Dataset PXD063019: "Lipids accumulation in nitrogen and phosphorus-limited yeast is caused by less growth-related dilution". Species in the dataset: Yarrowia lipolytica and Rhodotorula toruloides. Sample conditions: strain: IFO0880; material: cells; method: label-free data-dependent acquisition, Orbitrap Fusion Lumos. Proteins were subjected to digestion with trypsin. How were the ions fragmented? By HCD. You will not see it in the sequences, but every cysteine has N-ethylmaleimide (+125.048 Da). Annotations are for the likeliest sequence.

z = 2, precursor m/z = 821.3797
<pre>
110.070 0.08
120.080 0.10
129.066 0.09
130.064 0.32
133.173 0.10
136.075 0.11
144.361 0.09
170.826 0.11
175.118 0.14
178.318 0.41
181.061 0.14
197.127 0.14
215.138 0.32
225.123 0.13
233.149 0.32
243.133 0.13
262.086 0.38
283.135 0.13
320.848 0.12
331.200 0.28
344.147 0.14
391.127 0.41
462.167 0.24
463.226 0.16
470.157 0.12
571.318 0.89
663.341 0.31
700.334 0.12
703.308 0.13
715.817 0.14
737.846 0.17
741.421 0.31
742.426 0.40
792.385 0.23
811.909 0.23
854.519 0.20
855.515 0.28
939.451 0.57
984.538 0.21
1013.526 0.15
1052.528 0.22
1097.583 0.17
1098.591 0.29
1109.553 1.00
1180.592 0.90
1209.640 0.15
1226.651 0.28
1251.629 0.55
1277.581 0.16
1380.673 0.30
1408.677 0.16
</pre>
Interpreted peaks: 120.080 (imm F); 129.066 (int AG); 175.118 (y1); 262.086 (b2); 391.127 (b3); 462.167 (b4); 463.226 (y4); 663.341 (y6); 703.308 (b7); 792.385 (y7); 939.451 (y8); 1052.528 (y9); 1109.553 (y10); 1180.592 (y11); 1251.629 (y12); 1380.673 (y13)
Peptide call: M(ox)NEAAGLFESISNSR, probability 0.99
Elemental formula: C67H108N20O26S; Precursor mass error: -1.0 ppm; Matched intensity: 43%; Residues whose order the peaks leave open: M1-N2, S10-I11, S12-S14